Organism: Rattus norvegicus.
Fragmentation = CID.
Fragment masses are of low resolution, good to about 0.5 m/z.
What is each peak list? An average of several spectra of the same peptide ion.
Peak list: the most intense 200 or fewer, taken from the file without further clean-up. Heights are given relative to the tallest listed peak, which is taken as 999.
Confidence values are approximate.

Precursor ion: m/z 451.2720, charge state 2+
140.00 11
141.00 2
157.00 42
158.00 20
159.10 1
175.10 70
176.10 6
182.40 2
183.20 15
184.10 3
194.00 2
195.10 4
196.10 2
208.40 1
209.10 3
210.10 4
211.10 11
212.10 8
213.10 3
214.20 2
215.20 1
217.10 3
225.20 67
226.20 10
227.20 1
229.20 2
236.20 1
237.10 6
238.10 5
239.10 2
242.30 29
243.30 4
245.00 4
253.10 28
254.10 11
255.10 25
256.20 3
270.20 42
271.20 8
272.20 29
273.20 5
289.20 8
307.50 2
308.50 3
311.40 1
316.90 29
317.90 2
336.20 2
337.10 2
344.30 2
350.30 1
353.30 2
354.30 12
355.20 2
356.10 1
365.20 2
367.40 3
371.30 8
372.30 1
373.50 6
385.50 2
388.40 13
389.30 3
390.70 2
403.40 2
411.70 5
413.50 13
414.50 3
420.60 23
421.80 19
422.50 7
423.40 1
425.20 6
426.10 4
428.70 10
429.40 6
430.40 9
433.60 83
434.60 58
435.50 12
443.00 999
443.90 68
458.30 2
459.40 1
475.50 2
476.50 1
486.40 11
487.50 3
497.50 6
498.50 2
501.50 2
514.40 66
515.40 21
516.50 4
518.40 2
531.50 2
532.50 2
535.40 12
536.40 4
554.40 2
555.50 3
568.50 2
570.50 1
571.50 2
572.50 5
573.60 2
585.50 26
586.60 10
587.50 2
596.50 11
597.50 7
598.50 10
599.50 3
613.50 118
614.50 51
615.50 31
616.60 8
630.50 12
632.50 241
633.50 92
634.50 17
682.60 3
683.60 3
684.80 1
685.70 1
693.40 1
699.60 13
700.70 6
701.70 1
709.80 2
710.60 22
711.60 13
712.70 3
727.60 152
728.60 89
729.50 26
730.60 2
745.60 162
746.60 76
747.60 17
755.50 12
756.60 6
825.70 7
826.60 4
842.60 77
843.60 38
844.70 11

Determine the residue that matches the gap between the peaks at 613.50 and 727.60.
The gap equals 114.10 and corresponds to asparagine (N), which has a residue mass of 114.04.

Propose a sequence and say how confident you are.
RLPFVNR - 99%

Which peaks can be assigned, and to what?
y1 175.10, a2 242.30, b2-NH3 253.10, b2 270.20, y2-NH3 272.20, y5 2+ 316.90, b4 514.40, b4 iso1 515.40, a5 585.50, b5 613.50, y5 632.50, y5 iso1 633.50, b6-NH3 710.60, b6-NH3 iso1 711.60, b6 727.60, b6 iso1 728.60, y6 745.60, y6 iso1 746.60

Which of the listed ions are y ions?
y1, y5 and y6.

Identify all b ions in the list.
b2, b4, b5 and b6.

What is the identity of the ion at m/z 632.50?
For m/z 632.50, the assignment is y5: the last 5 residues (PFVNR), charge 1+.